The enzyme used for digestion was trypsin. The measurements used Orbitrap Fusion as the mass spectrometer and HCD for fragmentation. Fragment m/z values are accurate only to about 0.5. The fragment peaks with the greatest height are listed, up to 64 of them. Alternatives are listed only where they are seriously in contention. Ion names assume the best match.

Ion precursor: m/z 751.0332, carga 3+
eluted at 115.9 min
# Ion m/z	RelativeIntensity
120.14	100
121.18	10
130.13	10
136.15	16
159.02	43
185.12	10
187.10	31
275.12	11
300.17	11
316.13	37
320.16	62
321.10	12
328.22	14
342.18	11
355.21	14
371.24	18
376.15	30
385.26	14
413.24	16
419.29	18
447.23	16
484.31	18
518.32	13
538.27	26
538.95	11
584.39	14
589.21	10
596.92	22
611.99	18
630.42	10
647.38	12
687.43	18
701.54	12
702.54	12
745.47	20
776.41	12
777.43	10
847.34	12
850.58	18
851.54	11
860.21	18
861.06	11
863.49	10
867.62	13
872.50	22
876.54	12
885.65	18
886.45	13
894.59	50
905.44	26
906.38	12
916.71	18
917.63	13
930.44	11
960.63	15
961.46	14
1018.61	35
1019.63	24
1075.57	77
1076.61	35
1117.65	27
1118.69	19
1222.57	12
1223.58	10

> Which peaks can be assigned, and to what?
120.14 [imm. F]; 130.13 [y1-NH3]; 136.15 [imm. Y]; 159.02 [a2]; 187.10 [b2]; 316.13 [b3]; 447.23 [b4]; 518.32 [b5]; 538.27 [y9++]; 589.21 [b6]; 611.99 [y10++]; 630.42 [y5]; 687.43 [y6]; 701.54 [b13++]; 850.58 [y7]; 851.54 [y7 M+1]; 867.62 [y15++]; 930.44 [b9]; 1075.57 [y9]; 1076.61 [y9 M+1]; 1222.57 [y10]; 1223.58 [y10 M+1]

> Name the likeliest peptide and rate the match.
DAEMAALDIVFPQYGFAQHK (very strong)

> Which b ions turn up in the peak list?
b2, b3, b4, b5, b6, b9 and b13.

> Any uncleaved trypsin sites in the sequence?
It has none.

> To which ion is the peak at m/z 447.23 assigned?
The identity of the m/z 447.23 peak is b4: the first 4 residues (DAEM), charge 1+.